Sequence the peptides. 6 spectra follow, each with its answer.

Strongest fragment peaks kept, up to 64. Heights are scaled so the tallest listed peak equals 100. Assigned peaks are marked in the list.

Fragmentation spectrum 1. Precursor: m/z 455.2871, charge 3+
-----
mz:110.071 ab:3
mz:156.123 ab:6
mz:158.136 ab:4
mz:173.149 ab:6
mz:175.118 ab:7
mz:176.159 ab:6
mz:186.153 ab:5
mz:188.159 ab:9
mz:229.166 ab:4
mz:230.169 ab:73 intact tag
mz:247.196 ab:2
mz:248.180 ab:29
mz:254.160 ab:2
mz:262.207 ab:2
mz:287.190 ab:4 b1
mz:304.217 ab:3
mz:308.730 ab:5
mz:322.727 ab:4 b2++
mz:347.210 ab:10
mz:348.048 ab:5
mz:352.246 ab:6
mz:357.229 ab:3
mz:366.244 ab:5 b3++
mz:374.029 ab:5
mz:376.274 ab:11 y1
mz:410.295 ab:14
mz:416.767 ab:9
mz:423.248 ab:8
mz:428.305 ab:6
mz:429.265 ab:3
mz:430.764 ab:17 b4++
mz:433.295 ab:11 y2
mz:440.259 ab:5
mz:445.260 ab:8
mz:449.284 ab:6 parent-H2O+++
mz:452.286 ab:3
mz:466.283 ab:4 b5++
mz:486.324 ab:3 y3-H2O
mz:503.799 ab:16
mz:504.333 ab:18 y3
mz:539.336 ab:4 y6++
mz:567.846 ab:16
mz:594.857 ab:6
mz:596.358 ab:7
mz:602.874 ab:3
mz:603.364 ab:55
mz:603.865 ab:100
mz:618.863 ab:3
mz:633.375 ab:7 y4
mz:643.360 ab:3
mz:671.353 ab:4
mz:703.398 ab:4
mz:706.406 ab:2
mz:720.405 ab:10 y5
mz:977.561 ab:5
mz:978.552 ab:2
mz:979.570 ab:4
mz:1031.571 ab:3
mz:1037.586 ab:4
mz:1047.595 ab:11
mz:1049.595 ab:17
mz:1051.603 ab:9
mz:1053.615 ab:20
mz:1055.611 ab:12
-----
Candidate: [+229.1629]-GK[+229.1629]SEAGK[+229.1629] (confidence 0.99)
Modifications: a TMT 6/10/11-plex tag on the N-terminus, a TMT 6/10/11-plex tag on K2 and a TMT 6/10/11-plex tag on K7
Chemical formula: C51[13C]12H109N12[15N]3O17

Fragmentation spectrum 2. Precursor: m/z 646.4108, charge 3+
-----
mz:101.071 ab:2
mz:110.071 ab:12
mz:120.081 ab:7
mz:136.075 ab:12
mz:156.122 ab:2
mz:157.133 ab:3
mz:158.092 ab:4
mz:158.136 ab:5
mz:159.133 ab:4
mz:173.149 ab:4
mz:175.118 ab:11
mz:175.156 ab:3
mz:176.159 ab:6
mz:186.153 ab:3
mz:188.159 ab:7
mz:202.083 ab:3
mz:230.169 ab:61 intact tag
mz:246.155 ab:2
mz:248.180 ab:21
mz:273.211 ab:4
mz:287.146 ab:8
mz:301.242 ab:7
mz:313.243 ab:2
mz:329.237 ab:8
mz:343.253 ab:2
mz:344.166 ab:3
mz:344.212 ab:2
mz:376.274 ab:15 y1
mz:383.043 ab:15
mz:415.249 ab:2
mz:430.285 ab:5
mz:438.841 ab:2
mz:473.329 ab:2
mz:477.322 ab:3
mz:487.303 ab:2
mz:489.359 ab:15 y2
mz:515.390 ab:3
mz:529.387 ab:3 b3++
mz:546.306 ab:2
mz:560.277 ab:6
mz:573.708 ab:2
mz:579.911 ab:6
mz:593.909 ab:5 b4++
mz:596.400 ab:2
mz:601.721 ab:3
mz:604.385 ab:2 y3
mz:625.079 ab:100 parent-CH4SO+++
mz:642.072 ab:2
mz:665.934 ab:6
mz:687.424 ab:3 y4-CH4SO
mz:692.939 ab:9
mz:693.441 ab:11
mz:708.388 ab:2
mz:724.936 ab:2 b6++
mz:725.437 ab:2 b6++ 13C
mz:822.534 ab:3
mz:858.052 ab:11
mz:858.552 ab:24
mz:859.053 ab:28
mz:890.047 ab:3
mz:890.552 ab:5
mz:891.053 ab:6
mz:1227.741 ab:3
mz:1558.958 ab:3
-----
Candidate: [+229.1629]-K[+229.1629]K[+229.1629]LEM[+15.9949]DLK[+229.1629] (confidence 0.90)
Modifications: a TMT 6/10/11-plex tag on the N-terminus, a TMT 6/10/11-plex tag on K1, a TMT 6/10/11-plex tag on K2, oxidation on M5 and a TMT 6/10/11-plex tag on K8
Chemical formula: C76[13C]16H161N15[15N]4O22S

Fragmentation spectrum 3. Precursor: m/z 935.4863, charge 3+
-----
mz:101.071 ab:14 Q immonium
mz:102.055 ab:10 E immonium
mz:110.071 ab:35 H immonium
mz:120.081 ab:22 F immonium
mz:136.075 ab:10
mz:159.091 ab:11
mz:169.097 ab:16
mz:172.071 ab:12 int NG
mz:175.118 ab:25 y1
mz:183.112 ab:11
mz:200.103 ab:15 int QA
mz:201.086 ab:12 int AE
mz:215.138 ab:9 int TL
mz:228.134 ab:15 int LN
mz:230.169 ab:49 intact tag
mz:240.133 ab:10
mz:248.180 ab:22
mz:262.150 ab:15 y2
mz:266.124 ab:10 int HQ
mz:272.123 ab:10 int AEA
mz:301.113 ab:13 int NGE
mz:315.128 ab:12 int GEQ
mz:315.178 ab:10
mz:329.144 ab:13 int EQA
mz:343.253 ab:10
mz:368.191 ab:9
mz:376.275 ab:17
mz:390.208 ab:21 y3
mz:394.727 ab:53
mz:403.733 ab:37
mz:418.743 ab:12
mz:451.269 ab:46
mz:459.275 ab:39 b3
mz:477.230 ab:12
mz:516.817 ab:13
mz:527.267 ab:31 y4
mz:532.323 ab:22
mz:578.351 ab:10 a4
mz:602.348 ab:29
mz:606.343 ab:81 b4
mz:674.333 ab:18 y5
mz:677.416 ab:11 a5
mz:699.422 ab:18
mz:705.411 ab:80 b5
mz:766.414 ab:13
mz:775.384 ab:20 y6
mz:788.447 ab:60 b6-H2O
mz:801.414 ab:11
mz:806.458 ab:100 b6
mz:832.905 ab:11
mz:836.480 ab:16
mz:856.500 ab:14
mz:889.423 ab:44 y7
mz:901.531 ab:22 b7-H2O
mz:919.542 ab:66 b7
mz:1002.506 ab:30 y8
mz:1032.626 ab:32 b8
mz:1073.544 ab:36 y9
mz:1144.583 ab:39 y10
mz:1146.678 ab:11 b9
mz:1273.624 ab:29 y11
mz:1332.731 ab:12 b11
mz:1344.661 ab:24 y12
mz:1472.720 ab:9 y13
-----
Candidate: [+229.1629]-GTAFVTLLNGEQAEAAINTFHQSR (confidence 0.99)
Modifications: a TMT 6/10/11-plex tag on the N-terminus
Chemical formula: C120[13C]4H195N34[15N]O39

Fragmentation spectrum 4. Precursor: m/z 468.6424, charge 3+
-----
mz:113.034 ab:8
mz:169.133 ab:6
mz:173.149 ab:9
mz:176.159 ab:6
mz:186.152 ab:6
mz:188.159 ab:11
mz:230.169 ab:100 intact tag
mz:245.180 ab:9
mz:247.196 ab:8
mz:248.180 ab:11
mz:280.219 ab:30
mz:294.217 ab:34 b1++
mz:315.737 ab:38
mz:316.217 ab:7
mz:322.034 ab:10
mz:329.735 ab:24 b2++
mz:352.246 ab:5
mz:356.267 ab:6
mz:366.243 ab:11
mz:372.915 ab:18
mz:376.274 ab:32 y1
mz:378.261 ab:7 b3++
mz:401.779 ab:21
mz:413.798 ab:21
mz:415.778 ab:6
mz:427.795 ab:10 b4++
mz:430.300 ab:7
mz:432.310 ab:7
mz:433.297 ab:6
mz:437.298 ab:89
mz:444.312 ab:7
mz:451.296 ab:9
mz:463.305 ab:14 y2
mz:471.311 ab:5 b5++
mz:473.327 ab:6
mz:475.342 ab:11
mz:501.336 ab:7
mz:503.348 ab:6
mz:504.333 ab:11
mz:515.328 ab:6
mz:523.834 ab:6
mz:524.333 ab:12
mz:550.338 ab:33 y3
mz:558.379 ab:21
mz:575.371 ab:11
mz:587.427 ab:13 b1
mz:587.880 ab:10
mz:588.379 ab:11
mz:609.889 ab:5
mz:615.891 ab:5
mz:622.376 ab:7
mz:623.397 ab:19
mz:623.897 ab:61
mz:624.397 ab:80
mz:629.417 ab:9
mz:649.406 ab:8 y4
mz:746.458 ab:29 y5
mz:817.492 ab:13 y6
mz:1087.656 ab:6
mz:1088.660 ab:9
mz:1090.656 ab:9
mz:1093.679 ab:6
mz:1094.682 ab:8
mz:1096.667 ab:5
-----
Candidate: [+229.1629]-K[+229.1629]APVSSK[+229.1629] (confidence 0.99)
Modifications: a TMT 6/10/11-plex tag on the N-terminus, a TMT 6/10/11-plex tag on K1 and a TMT 6/10/11-plex tag on K7
Chemical formula: C55[13C]12H117N12[15N]3O16

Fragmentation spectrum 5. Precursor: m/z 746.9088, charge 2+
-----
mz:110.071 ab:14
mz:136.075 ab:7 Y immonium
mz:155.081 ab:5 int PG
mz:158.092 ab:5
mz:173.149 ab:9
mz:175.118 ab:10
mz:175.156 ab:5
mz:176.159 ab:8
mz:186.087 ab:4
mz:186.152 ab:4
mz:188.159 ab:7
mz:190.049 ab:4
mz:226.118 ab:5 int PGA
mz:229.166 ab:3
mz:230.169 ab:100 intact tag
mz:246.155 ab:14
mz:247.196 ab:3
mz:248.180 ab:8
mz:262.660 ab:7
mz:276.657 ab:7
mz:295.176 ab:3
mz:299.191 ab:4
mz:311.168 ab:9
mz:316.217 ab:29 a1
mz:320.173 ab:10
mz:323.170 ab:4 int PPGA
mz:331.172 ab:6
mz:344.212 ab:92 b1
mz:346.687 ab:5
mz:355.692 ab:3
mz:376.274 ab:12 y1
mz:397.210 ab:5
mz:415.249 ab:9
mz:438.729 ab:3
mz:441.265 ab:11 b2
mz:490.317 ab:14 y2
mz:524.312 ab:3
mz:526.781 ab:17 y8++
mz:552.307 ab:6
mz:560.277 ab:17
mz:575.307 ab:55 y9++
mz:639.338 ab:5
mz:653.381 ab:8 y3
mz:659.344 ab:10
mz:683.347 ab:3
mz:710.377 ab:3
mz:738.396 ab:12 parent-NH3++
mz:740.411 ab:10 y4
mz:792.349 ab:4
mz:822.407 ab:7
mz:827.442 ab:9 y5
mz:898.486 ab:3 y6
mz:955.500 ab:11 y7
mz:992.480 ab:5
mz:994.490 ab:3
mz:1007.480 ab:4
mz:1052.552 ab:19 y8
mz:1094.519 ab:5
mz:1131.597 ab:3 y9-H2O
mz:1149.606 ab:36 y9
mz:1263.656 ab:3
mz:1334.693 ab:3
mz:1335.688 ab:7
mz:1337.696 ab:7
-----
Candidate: [+229.1629]-NPPGASSYNK[+229.1629] (confidence 0.99)
Modifications: a TMT 6/10/11-plex tag on the N-terminus and a TMT 6/10/11-plex tag on K10
Chemical formula: C60[13C]8H107N15[15N]2O20

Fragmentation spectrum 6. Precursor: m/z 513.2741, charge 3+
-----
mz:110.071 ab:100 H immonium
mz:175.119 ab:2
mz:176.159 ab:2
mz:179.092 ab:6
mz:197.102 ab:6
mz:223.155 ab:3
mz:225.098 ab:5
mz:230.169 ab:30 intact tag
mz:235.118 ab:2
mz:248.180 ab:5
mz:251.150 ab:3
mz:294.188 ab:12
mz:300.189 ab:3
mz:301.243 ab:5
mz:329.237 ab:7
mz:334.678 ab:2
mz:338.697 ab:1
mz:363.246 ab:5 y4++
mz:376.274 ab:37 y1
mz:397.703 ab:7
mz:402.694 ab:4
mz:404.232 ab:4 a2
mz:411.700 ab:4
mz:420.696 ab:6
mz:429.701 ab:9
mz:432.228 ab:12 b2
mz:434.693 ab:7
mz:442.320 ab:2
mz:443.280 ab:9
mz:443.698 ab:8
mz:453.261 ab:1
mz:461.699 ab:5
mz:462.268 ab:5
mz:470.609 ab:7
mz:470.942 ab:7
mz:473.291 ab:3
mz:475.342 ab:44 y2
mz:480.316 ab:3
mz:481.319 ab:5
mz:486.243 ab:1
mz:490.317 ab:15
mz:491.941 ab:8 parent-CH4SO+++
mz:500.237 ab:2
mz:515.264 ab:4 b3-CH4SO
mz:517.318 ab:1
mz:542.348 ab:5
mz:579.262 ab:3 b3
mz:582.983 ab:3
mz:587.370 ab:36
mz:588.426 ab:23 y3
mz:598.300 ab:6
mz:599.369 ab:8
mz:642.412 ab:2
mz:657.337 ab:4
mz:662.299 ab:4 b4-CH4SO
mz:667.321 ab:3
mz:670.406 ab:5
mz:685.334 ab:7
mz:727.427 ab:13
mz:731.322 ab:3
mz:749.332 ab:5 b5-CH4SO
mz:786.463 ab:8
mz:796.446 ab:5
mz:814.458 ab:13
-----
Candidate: [+229.1629]-SDM[+15.9949]M[+15.9949]SHLVK[+229.1629] (confidence 0.99)
Modifications: a TMT 6/10/11-plex tag on the N-terminus, oxidation on M3, oxidation on M4 and a TMT 6/10/11-plex tag on K9
Chemical formula: C59[13C]8H114N14[15N]2O20S2

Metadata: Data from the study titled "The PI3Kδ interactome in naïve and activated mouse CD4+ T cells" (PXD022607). The specimen is from Mus musculus. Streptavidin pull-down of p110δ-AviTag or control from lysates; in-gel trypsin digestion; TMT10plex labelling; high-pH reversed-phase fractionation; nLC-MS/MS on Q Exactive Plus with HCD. Experimental condition: material: CD4+ T cell blasts; extract: streptavidin affinity purification; mixed: p110δ-AviTag vs control pull-down, unstimulated vs TCR-stimulated. Enzyme used for proteolysis: trypsin. Precursors were fragmented using HCD; instrument: Q Exactive Plus.